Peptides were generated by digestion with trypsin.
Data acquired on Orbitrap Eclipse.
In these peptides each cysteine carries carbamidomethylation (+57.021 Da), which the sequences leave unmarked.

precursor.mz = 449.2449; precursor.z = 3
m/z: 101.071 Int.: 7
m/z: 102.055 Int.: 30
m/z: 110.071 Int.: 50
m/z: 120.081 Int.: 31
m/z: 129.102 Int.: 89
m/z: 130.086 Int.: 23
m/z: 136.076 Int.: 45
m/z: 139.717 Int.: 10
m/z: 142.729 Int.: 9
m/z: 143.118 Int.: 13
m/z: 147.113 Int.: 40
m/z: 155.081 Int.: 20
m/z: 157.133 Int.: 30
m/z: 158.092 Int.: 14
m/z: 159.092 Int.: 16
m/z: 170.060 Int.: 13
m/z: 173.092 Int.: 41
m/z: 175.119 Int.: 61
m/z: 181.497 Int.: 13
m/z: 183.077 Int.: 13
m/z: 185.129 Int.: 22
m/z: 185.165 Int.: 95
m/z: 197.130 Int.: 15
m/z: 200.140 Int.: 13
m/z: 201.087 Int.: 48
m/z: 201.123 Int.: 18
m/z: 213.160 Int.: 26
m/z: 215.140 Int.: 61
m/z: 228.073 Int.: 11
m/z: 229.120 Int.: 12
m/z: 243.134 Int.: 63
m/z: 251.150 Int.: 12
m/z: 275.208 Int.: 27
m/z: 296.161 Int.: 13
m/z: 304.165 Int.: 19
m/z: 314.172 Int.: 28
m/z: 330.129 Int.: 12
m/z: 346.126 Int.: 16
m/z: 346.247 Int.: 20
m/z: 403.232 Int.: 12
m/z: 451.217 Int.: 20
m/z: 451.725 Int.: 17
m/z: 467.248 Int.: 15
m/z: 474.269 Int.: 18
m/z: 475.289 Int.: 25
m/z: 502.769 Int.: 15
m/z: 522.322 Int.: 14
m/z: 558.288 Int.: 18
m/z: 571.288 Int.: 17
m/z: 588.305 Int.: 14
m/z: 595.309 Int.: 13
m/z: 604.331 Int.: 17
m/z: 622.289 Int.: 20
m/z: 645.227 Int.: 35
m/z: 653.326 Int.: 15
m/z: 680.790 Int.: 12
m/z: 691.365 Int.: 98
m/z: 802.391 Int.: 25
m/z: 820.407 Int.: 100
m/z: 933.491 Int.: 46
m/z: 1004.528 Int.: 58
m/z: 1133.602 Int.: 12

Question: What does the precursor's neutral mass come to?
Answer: 1344.713 Da, obtained as 3 × (m/z − 1.00728).

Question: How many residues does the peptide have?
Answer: 12 residues in total.

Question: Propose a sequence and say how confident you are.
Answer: VLEALESEEAKK
Reliability: 99%

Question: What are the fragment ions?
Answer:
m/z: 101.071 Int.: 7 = ?
m/z: 102.055 Int.: 30 = immonium E
m/z: 110.071 Int.: 50 = ?
m/z: 120.081 Int.: 31 = ?
m/z: 129.102 Int.: 89 = y1-H2O
m/z: 130.086 Int.: 23 = y1-NH3
m/z: 136.076 Int.: 45 = ?
m/z: 139.717 Int.: 10 = ?
m/z: 142.729 Int.: 9 = ?
m/z: 143.118 Int.: 13 = ?
m/z: 147.113 Int.: 40 = y1
m/z: 155.081 Int.: 20 = ?
m/z: 157.133 Int.: 30 = ?
m/z: 158.092 Int.: 14 = ?
m/z: 159.092 Int.: 16 = ?
m/z: 170.060 Int.: 13 = ?
m/z: 173.092 Int.: 41 = ?
m/z: 175.119 Int.: 61 = ?
m/z: 181.497 Int.: 13 = ?
m/z: 183.077 Int.: 13 = ?
m/z: 185.129 Int.: 22 = ?
m/z: 185.165 Int.: 95 = a2
m/z: 197.130 Int.: 15 = ?
m/z: 200.140 Int.: 13 = ?
m/z: 201.087 Int.: 48 = ?
m/z: 201.123 Int.: 18 = ?
m/z: 213.160 Int.: 26 = b2
m/z: 215.140 Int.: 61 = ?
m/z: 228.073 Int.: 11 = ?
m/z: 229.120 Int.: 12 = ?
m/z: 243.134 Int.: 63 = ?
m/z: 251.150 Int.: 12 = ?
m/z: 275.208 Int.: 27 = y2
m/z: 296.161 Int.: 13 = internal LEA-H2O
m/z: 304.165 Int.: 19 = ?
m/z: 314.172 Int.: 28 = internal LEA
m/z: 330.129 Int.: 12 = internal EEA
m/z: 346.126 Int.: 16 = internal ESE
m/z: 346.247 Int.: 20 = y3
m/z: 403.232 Int.: 12 = ?
m/z: 451.217 Int.: 20 = ?
m/z: 451.725 Int.: 17 = ?
m/z: 467.248 Int.: 15 = y8 2+
m/z: 474.269 Int.: 18 = ?
m/z: 475.289 Int.: 25 = y4
m/z: 502.769 Int.: 15 = y9 2+
m/z: 522.322 Int.: 14 = ?
m/z: 558.288 Int.: 18 = y10-H2O 2+
m/z: 571.288 Int.: 17 = ?
m/z: 588.305 Int.: 14 = ?
m/z: 595.309 Int.: 13 = ?
m/z: 604.331 Int.: 17 = y5
m/z: 622.289 Int.: 20 = ?
m/z: 645.227 Int.: 35 = ?
m/z: 653.326 Int.: 15 = ?
m/z: 680.790 Int.: 12 = ?
m/z: 691.365 Int.: 98 = y6
m/z: 802.391 Int.: 25 = y7-H2O
m/z: 820.407 Int.: 100 = y7
m/z: 933.491 Int.: 46 = y8
m/z: 1004.528 Int.: 58 = y9
m/z: 1133.602 Int.: 12 = ?

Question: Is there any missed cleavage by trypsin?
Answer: 1 missed, following K11.

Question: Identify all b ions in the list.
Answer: b2.

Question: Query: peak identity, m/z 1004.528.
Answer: The ion y9 accounts for m/z 1004.528: the last 9 residues (ALESEEAKK), charge 1+.

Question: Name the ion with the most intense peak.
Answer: The ion observed at m/z 820.407 is y7. It represents the last 7 residues (ESEEAKK), charge 1+.